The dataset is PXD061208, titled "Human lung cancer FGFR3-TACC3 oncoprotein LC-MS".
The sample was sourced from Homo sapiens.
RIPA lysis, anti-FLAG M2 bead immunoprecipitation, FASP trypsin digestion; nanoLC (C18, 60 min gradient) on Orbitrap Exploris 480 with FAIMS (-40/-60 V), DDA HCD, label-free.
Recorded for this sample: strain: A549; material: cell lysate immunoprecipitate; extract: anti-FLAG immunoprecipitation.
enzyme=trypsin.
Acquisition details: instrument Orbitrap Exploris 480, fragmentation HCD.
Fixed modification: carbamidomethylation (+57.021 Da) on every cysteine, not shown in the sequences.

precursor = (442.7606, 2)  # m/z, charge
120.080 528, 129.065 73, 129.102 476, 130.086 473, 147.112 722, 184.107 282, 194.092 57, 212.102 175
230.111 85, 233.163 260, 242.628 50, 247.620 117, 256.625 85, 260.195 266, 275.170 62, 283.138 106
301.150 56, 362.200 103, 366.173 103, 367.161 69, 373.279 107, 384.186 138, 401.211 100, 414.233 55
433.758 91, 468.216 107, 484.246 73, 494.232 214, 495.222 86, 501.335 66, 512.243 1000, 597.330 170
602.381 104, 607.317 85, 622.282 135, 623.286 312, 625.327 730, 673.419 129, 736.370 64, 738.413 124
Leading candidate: QT(-h2o)ATQLLK
Certainty: 85%
Theoretical neutral mass: 883.5127 Da | Matched intensity: 75% | Bonds covered: 6 of 7 | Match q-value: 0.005 | Protein match: Large ribosomal subunit protein eL8 (RPL7A, P62424) | Species: Homo sapiens | Observed mass: 883.507 Da | Order not fixed by the main ion series: Q1-T2
Peak identities: 147.11 = y1, 260.20 = y2, 373.28 = y3, 501.34 = y4, 602.38 = y5, 673.42 = y6, 212.10 = b2, 283.14 = b3, 384.19 = b4, 512.24 = b5, 625.33 = b6, 738.41 = b7, 129.10 = y1-H2O, 130.09 = y1-NH3, 194.09 = b2-H2O, 366.17 = b4-H2O, 367.16 = b4-NH3, 494.23 = b5-H2O, 495.22 = b5-NH3, 607.32 = b6-H2O, 184.11 = a2, 484.25 = a5, 597.33 = a6, 433.76 = p-H2O++, 230.11 = internal TQ, 301.15 = internal ATQ, 414.23 = internal ATQL